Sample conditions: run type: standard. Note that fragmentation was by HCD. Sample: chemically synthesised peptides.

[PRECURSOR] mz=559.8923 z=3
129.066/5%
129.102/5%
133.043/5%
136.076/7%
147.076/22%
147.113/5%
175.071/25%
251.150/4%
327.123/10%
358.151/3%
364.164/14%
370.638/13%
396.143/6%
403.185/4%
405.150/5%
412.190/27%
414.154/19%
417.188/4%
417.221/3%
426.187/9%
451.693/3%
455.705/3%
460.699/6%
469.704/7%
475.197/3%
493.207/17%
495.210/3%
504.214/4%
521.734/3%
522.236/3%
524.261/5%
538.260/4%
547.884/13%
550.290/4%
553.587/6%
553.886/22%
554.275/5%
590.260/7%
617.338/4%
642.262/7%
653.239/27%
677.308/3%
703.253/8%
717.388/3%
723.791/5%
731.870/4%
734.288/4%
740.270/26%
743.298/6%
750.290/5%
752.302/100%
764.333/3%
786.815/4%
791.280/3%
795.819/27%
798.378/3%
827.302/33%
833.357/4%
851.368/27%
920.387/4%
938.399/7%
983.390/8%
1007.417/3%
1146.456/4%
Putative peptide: SSGYHYGVSSC[Carbamidomethyl]EGC[Carbamidomethyl]K, probability 0.99
Chemical formula: C68H100N20O26S2
Calculated monoisotopic mass: 1676.6559 Da
Mass error: -0.5 ppm
Observed mass: 1676.655 Da
Stretches of unproven order: G13-C14
What each peak is: b7 (752.30), y7 (827.30), y14(2+) (795.82), y5 (653.24), b8 (851.37), y6 (740.27), b2 (175.07), precursor-H2O(3+) (553.89), a2 (147.08), y7(2+) (414.15), y4 (493.21), y3 (364.16), y6(2+) (370.64), y5(2+) (327.12), b8(2+) (426.19), y9 (983.39), b9 (938.40), y11(2+) (642.26), Y immonium (136.08), b9(2+) (469.70), y13-H2O(2+) (743.30), b9-H2O(2+) (460.70), y1-H2O (129.10), y12(2+) (723.79), y1 (147.11), y7-H2O(2+) (405.15), C(cam) immonium (133.04), b9-H2O (920.39), y14-H2O(2+) (786.82), b10-H2O(2+) (504.21), y10 (1146.46), b7-H2O (734.29), b8-H2O (833.36), y4-H2O (475.20), internal GYH (358.15), b10-H2O (1007.42)